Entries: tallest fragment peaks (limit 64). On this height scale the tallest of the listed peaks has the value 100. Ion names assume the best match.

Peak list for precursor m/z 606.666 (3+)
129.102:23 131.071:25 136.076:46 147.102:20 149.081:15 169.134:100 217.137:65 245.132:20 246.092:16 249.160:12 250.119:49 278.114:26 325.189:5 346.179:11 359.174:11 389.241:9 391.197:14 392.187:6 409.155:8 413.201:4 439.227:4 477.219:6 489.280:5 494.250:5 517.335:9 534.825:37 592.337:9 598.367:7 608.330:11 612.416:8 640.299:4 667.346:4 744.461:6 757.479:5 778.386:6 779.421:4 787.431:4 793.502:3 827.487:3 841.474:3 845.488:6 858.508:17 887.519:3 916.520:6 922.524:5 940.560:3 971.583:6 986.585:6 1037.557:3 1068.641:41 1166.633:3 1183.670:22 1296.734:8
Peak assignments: y3 +LEK (389.241), y4 +K (517.335), y6 +NI (744.461), y7 +N (858.508), y8 +L (971.583), y9 +P (1068.641), y9++ (534.825), y10 +D (1183.670), y10++ (592.337), y11 +I (1296.734), y13++ +NY (787.431), b2 +LM (245.132), b3 +N (359.174), y1-H2O (129.102), y5-H2O (612.416), y7-NH3 (841.474), y10-NH3 (1166.633), a2 (217.137), internal-MN (246.092), internal-NY-CO (250.119), internal-NY (278.114), internal-PLN (325.189), internal-NYI (391.197), internal-MNY (409.155), internal-PLNN (439.227), imm Y (136.076)
Candidate: LMNYIDPLNNIKLEK (99%)
PTMs: none; Molecular formula: C82H136N20O24S; Cleavages seen: 10 of 14; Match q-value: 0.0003; Measured neutral mass: 1816.976 Da

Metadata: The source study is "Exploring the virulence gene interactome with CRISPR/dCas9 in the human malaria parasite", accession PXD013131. Organism of origin: Plasmodium falciparum 3D7. Formaldehyde cross-linked ring-stage parasites, nuclear chromatin sonicated, anti-HA immunoprecipitation of dCas9-3HA, on-bead trypsin/LysC digestion, C18 StageTip desalting; nanoLC-MS/MS data-dependent label-free on Q Exactive HF-X. The sample: strain: 3D7. The sample was digested using trypsin. The peptide ions were fragmented by HCD; the mass spectrometer was Q Exactive HF-X.